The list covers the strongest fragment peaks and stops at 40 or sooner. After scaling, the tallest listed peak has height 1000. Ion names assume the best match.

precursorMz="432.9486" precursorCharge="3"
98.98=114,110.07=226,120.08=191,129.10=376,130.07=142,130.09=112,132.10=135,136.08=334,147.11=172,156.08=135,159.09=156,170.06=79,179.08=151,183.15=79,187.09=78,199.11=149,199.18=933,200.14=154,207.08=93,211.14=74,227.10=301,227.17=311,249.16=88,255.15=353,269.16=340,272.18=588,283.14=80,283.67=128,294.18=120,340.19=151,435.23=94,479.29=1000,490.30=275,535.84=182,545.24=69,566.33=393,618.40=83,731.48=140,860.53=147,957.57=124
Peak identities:
147.11,y1
294.18,y2
490.30,y4
618.40,y5
731.48,y6
860.53,y7
957.57,y8
479.29,y8(2+)
535.84,y9(2+)
227.17,b2
129.10,y1-H2O
130.09,y1-NH3
199.18,a2
183.15,int LP-CO
199.11,int PE-CO
211.14,int LP
227.10,int PE
340.19,int LPE
120.08,Imm-F
Putative IDs:
1. LILPELKPVFK [99%]
Chemical formula: C65H109N13O14
Mass error: +1.8 ppm
Bonds covered: 8 of 10
From protein: Protein kinase domain-containing protein (NEMVEDRAFT_v1g100135, A7S0J5)
Position in protein: 395-405
Measured neutral mass: 1295.824 Da
Residues whose order the peaks leave open: P8-V9

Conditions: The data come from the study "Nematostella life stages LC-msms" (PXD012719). The specimen is from Nematostella vectensis. Proteins were subjected to digestion with trypsin. Fragmentation was carried out by HCD, with Q Exactive as the instrument.